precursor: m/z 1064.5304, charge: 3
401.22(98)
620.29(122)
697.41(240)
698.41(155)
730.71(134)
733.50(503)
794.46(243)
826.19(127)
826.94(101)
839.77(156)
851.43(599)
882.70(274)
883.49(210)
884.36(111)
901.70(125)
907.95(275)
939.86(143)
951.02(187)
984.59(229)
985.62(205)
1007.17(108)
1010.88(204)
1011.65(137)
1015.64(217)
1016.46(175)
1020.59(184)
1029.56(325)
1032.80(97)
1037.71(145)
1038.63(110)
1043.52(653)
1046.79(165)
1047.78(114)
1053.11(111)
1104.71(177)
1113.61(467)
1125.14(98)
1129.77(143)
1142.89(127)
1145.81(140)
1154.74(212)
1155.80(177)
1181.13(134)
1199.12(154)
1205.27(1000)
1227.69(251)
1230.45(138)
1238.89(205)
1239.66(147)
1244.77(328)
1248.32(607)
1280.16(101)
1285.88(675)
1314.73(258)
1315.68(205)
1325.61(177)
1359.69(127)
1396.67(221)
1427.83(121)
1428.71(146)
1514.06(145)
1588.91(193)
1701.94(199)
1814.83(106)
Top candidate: (+229.16)-ADQELM(+15.99)TYSHDN(+0.98)IIC(+57.02)GITSVSFSK(+229.16) [35%]; alternatively (+229.16)-ADQ(+0.98)ELM(+15.99)TYSHDNIIC(+57.02)GITSVSFSK(+229.16) [20%]
The peaks do not settle the modification site.
Fragment assignments under the best match: 1248.32: b20 2+; 1314.73: y10; 697.41: y4; 984.59: y7; 1154.74: y9; 1315.68: y10 M+1; 1155.80: y9 M+1; 1104.71: b17 2+; 1427.83: y11

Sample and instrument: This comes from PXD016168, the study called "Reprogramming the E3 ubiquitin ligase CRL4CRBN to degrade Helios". Sampled organism(s): Homo sapiens. Sample conditions: run type: fraction series; strain: Jurkat; material: cells; health: T-cell acute lymphoblastic leukemia cell line; time: 4 hours; tmt channels: vehicle (DMSO) x3, ALV1 1 µM, ALV2 1 µM; fraction: 9. Peptides were produced with trypsin as the protease. Fragmentation: CID; instrument: Orbitrap Fusion Lumos. Fragment tolerance: 0.5 m/z.